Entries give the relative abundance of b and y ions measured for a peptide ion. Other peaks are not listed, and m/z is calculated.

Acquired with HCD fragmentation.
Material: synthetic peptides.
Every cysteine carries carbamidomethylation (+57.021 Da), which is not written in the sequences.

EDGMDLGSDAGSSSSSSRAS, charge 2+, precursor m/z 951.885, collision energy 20
245.0768[2] = b2
302.0983[10] = b3
333.1881[9] = y3
420.2201[16] = y4
433.1388[9] = b4
507.2521[17] = y5
548.1657[26] = b5
594.2842[22] = y6
661.2498[38] = b6
678.3053[7] = y15(2+)
681.3162[24] = y7
718.2712[13] = b7
735.8188[10] = y16(2+)
768.3483[31] = y8
801.3391[6] = y17(2+)
805.3033[11] = b8
829.8497[28] = y18(2+)
855.3802[25] = y9
863.8447[21] = b18(2+)
887.3632[4] = y19(2+)
899.3632[46] = b19(2+)
912.4017[66] = y10
920.3302[21] = b9
983.4388[40] = y11
991.3673[19] = b10
1048.3888[7] = b11
1098.4658[30] = y12
1135.4208[7] = b12
1185.4978[30] = y13
1222.4529[5] = b13
1242.5193[100] = y14
1309.4849[3] = b14
1355.6034[29] = y15
1396.5168[2] = b15
1470.6302[21] = y16
1483.5490[2] = b16
1570.5809[2] = b17
1601.6708[1] = y17
1658.6923[1] = y18

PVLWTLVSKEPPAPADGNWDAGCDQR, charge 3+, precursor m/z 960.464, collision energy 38
175.1190[15] = y1
197.1284[100] = b2
303.1775[94] = y2
310.2125[44] = b3
418.2045[3] = y3
496.2918[14] = b4
578.2351[3] = y4
597.3395[9] = b5
635.2566[12] = y5
706.2937[56] = y6
710.4236[5] = b6
731.2943[7] = y13(2+)
809.4920[3] = b7
815.3392[1] = y15(2+)
821.3206[17] = y7
863.8655[15] = y16(2+)
1007.4000[9] = y8
1121.4429[3] = y9
1153.6616[3] = b10
1178.4644[26] = y10
1293.4913[8] = y11
1364.5284[5] = y12
1461.5812[16] = y13
1532.6183[3] = y14
1629.6710[5] = y15
1726.7238[9] = y16

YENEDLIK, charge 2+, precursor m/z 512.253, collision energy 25
147.1128[13] = y1
260.1969[5] = y2
293.1132[44] = b2
366.2003[1] = y6(2+)
373.2809[4] = y3
407.1561[3] = b3
430.7216[1] = y7(2+)
488.3079[5] = y4
536.1987[1] = b4
617.3505[8] = y5
651.2256[2] = b5
731.3934[100] = y6
764.3098[3] = b6
860.4360[36] = y7
877.3938[2] = b7

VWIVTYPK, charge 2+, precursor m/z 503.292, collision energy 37
147.1128[24] = y1
244.1656[100] = y2
286.1550[30] = b2
407.2289[20] = y3
508.2766[13] = y4
607.3450[20] = y5
720.4291[34] = y6

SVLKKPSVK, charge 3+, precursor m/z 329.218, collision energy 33
147.1128[51] = y1
187.1077[17] = b2
215.6366[8] = y4(2+)
246.1812[21] = y2
333.2133[21] = y3
343.7316[13] = y6(2+)
400.2737[14] = y7(2+)
430.2660[100] = y4
558.3610[52] = y5
653.4344[3] = b6
686.4559[22] = y6
799.5400[2] = y7

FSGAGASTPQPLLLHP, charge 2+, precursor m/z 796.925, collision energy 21
116.0706[1] = y1
235.1077[1] = b2
253.1295[10] = y2
292.1292[4] = b3
363.1663[10] = b4
366.2136[7] = y3
420.1878[5] = b5
457.7766[1] = y8(2+)
479.2976[8] = y4
491.2249[23] = b6
578.2569[10] = b7
615.8457[4] = y12(2+)
651.3643[3] = y13(2+)
679.3046[22] = b8
679.8750[12] = y14(2+)
689.4344[21] = y6
723.3910[6] = y15(2+)
739.3936[35] = b15(2+)
817.4930[1] = y7
904.4159[11] = b10
914.5458[100] = y8
1015.5935[27] = y9
1102.6255[46] = y10
1114.5527[4] = b12
1173.6626[9] = y11
1227.6368[4] = b13
1230.6841[24] = y12
1301.7212[1] = y13
1340.7208[7] = b14
1358.7427[2] = y14

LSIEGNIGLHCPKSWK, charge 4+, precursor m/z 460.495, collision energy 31
147.1128[54] = y1
201.1234[64] = b2
333.1921[20] = y2
420.2242[20] = y3
443.2500[6] = b4
471.7343[39] = y7(2+)
528.2764[9] = y8(2+)
556.7871[82] = y9(2+)
613.3292[10] = y10(2+)
645.3719[40] = y5
670.3506[7] = y11(2+)
698.8613[93] = y12(2+)
763.3826[100] = y13(2+)
805.4025[35] = y6
942.4614[33] = y7
1112.5670[12] = y9

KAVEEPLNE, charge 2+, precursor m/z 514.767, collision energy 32
148.0604[42] = y1
200.1394[3] = b2
262.1034[49] = y2
279.1501[2] = b5(2+)
299.2078[11] = b3
327.6765[8] = b6(2+)
375.1874[2] = y3
384.2185[1] = b7(2+)
428.2504[11] = b4
441.2400[2] = b8(2+)
472.2402[16] = y4
557.2930[100] = b5
601.2828[1] = y5
654.3457[29] = b6
767.4298[56] = b7
881.4727[13] = b8

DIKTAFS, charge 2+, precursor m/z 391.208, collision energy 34
106.0499[100] = y1
229.1183[13] = b2
253.1183[25] = y2
357.2133[9] = b3
458.2609[12] = b4
529.2980[34] = b5
553.2980[63] = y5
676.3665[4] = b6

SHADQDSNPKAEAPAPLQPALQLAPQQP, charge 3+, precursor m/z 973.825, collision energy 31
116.0706[28] = y1
225.0982[47] = b2
244.1292[31] = y2
296.1353[20] = b3
372.1878[7] = y3
411.1623[16] = b4
469.2405[100] = y4
539.2208[9] = b5
540.2776[13] = y5
640.7787[3] = b12(2+)
654.2478[20] = b6
676.2973[6] = b13(2+)
724.8237[3] = b14(2+)
741.2798[8] = b7
760.3422[36] = b15(2+)
808.8686[3] = b16(2+)
855.3228[57] = b8
865.4106[17] = b17(2+)
929.4399[56] = b18(2+)
952.3755[4] = b9
977.9663[3] = b19(2+)
1013.4849[17] = b20(2+)
1062.5942[7] = y10
1070.0269[11] = b21(2+)
1080.4705[7] = b10
1134.0562[13] = b22(2+)
1151.5076[4] = b11
1190.5983[11] = b23(2+)
1226.1168[9] = b24(2+)
1280.5502[17] = b12
1351.5873[21] = b13
1448.6400[3] = b14
1519.6771[23] = b15
1729.8140[5] = b17
1857.8726[15] = b18

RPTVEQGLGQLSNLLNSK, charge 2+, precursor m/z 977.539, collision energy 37
147.1128[77] = y1
234.1448[85] = y2
348.1878[100] = y3
461.2718[36] = y4
469.7563[26] = b9(2+)
533.7856[24] = b10(2+)
583.3198[23] = b5
590.3276[33] = b11(2+)
690.8651[26] = b13(2+)
747.4072[45] = b14(2+)
768.3999[57] = b7
803.9492[29] = b15(2+)
881.4839[76] = b8
938.5054[40] = b9
1066.5640[85] = b10
1179.6481[27] = b11
1380.7230[54] = b13
1720.9341[23] = b16